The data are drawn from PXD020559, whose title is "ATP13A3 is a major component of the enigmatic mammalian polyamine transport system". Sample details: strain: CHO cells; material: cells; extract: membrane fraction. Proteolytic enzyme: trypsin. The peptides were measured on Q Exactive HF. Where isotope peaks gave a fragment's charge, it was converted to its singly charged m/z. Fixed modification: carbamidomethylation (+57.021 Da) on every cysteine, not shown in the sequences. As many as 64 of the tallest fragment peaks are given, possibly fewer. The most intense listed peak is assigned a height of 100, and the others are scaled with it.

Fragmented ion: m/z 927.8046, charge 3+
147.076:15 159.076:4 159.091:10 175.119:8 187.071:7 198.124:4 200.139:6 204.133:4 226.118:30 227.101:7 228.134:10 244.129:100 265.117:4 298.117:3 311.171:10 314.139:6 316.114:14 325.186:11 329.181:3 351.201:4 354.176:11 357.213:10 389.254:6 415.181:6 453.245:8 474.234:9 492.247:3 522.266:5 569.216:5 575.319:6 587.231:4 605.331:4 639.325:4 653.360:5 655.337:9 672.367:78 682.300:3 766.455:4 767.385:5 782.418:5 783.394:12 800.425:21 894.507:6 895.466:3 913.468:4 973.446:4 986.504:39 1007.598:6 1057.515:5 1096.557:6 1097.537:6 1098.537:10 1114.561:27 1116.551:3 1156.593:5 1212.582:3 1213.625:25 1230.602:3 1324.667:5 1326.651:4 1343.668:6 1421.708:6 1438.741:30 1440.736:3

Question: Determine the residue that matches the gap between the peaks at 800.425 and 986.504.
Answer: Taking the difference yields 186.079, in agreement with tryptophan (W), residue mass 186.079.

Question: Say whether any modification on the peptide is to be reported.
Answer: Nope.

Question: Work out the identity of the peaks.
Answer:
* 175.119 = y1
* 389.254 = y3
* 575.319 = y5
* 672.367 = y6
* 800.425 = y7
* 986.504 = y8
* 1114.561 = y9
* 1213.625 = y10
* 1438.741 = y12
* 913.468 = b8
* 1343.668 = b11
* 1440.736 = b12
* 655.337 = y6-NH3
* 782.418 = y7-H2O
* 783.394 = y7-NH3
* 1096.557 = y9-H2O
* 1097.537 = y9-NH3
* 1324.667 = y11-NH3
* 1421.708 = y12-NH3
* 1212.582 = b10-H2O
* 1326.651 = b11-NH3
* 159.076 = GE-CO internal
* 187.071 = GE internal
* 198.124 = PQ-CO internal
* 200.139 = QV-CO internal
* 226.118 = PQ internal
* 228.134 = QV internal
* 325.186 = PQV internal
* 453.245 = PQVQ internal
* 639.325 = PQVQW internal
* 767.385 = PQVQWQ internal
* 159.091 = imm W

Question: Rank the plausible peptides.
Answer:
#1 EKLGDQELWMLPQVQWQPGETLR (99%)

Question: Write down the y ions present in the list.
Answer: y1, y3, y5, y6, y7, y8, y9, y10 and y12.

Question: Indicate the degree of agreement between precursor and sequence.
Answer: Theoretical m/z 927.8058; mass error -1.3 ppm.

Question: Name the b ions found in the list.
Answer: b8, b11 and b12.